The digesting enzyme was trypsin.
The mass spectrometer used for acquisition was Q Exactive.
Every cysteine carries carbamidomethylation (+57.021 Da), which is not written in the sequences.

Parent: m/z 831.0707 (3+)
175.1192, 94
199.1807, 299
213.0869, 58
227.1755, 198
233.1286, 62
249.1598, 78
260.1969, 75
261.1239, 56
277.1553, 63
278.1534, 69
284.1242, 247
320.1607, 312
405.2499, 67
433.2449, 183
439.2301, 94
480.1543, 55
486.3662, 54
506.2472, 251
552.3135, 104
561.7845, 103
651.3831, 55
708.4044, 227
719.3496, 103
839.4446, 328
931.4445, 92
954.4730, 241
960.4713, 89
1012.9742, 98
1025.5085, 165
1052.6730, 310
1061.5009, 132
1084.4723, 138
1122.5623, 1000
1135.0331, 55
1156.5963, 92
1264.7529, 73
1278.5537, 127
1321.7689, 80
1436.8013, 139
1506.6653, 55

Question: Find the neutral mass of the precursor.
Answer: Result 2490.190 Da; calc: (m/z − 1.00728) × 3.

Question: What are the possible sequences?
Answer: GVYIIGSCGFDSIPADMGVLYTR - 0.99

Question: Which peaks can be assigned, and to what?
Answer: y10 1122.5623 | y7 839.4446 | b3 320.1607 | internal II-CO 199.1807 | internal PAD 284.1242 | y8 954.4730 | y6 708.4044 | internal II 227.1755 | b4 433.2449 | y9 1025.5085 | y4 552.3135 | y13++ 719.3496 | y10++ 561.7845 | y3 439.2301 | y1 175.1192 | internal YI-CO 249.1598 | a4 405.2499 | internal YI 277.1553 | internal CGFD 480.1543 | y5 651.3831